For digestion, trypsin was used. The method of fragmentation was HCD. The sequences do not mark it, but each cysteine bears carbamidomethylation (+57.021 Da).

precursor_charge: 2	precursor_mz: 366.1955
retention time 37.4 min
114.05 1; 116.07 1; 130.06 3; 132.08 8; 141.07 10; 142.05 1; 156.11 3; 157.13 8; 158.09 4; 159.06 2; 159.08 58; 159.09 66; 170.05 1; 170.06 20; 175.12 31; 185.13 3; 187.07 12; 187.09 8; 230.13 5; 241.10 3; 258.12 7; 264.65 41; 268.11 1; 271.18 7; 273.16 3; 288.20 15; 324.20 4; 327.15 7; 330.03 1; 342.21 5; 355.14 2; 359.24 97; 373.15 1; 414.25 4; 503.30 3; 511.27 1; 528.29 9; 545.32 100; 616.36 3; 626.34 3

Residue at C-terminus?
R (arginine).

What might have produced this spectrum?
DAWAIR
Posterior probability: 0.98

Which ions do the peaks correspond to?
157.13 int(AI-CO), 158.09 y1-NH3, 159.08 a2, 159.09 immonium W, 175.12 y1, 185.13 int(AI), 187.07 b2, 230.13 int(AW-CO), 258.12 int(AW), 264.65 y4-NH3²⁺, 271.18 y2-NH3, 273.16 y4²⁺, 288.20 y2, 342.21 y3-NH3, 355.14 b3-H2O, 359.24 y3, 373.15 b3, 528.29 y4-NH3, 545.32 y4, 616.36 y5

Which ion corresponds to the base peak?
The m/z 545.32 peak is y4, meaning the last 4 residues (WAIR), charge 1+.

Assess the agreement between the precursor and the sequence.
Error +0.3 ppm vs. calculated m/z 366.1954.

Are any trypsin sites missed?
There are none.

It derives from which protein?
Aspartate aminotransferase, cytoplasmic (GOT1, P17174), residues 237 to 242.